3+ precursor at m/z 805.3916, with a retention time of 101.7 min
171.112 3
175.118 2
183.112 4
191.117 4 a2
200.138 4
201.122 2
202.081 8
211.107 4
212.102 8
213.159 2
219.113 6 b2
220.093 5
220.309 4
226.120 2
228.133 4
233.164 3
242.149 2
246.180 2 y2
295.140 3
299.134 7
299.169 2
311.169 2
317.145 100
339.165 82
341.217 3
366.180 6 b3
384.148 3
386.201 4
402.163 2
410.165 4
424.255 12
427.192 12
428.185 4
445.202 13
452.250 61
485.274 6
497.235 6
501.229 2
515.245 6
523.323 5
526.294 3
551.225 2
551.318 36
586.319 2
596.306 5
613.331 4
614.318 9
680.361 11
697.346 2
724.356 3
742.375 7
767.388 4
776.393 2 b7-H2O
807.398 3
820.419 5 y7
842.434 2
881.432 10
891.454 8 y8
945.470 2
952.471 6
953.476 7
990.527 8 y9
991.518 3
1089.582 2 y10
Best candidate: AFFIESVCDDPTVVASNIMEVK (prob. 90%)
Elemental formula: C107H168N24O35S2 | Monoisotopic mass: 2413.1545 Da | Error: -0.6 ppm | Share of listed intensity explained: 8% | Bonds covered: 7 of 21 | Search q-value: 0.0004 | Species: Homo sapiens | Precursor neutral mass: 2413.153 Da | Order taken from the database: A1-F2, I4-T12, S16-E20, V21-K22

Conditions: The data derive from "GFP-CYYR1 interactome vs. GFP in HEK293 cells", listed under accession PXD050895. The sample was prepared from Homo sapiens. The study asks which proteins interact with the previously uncharacterised protein CYYR1. HEK293 cells were transfected with GFP-CYYR1 or GFP alone, and lysates were purified on GFP-Trap resin and compared by label-free quantitative proteomics, with five biological replicates per condition. Sample conditions: strain: HEK293; material: cell lysate; extract: GFP-Trap affinity pull-down. The protease used was trypsin. Fragmentation by HCD; spectra measured on Q Exactive HF-X.